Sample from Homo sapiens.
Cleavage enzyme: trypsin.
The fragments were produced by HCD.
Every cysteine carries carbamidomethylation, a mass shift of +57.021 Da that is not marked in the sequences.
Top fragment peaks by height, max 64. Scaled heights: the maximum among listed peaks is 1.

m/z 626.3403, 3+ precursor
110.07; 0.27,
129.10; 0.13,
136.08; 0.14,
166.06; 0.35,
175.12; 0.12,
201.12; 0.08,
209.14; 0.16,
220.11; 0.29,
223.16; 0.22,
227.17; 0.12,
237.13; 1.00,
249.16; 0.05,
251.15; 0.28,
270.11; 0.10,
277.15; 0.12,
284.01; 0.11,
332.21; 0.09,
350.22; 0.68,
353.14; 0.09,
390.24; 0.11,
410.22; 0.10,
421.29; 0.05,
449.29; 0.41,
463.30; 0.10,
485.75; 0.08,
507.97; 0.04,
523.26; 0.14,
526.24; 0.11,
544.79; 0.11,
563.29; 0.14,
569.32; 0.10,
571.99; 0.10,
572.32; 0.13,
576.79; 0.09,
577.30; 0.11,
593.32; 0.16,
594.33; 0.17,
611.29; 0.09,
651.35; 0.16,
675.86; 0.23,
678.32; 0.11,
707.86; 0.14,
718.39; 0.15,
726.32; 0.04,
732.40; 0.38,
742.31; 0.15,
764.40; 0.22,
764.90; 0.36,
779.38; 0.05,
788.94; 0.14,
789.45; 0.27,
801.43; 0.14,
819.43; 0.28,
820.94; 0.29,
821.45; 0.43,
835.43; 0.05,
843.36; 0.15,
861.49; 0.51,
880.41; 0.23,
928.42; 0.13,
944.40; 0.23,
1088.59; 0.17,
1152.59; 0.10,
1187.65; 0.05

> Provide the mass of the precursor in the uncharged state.
From (m/z − 1.00728) × 3 we get 1875.999 Da.

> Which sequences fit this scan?
VHILYVGSM[+15.9949]PLKNSFR
Certainty: very high
Alternative assignments: none

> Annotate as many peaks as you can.
175.12 (y1), 523.26 (y4), 651.35 (y5), 861.49 (y7), 1152.59 (y10), 576.79 (y10^2+), 707.86 (y12^2+), 764.40 (y13^2+), 820.94 (y14^2+), 593.32 (y15^3+), 237.13 (b2), 350.22 (b3), 463.30 (b4), 1088.59 (y10-CH4SO), 544.79 (y10-CH4SO^2+), 1187.65 (y11-CH4SO), 675.86 (y12-CH4SO^2+), 732.40 (y13-CH4SO^2+), 788.94 (y14-CH4SO^2+), 332.21 (b3-H2O), 209.14 (a2), 390.24 (int ILY), 110.07 (Imm-H), 136.08 (Imm-Y), 577.30 (y10^2+ M+1), 764.90 (y13^2+ M+1), 789.45 (y14-CH4SO^2+ M+1), 821.45 (y14^2+ M+1)
Probably co-isolated: HLVVPGDTITTDTGFM[+15.9949]R (3+, m/z 625.98): 251.15 (b2), 449.29 (b4), 526.24 (y4), 718.39 (b7), 742.31 (y6), 843.36 (y7)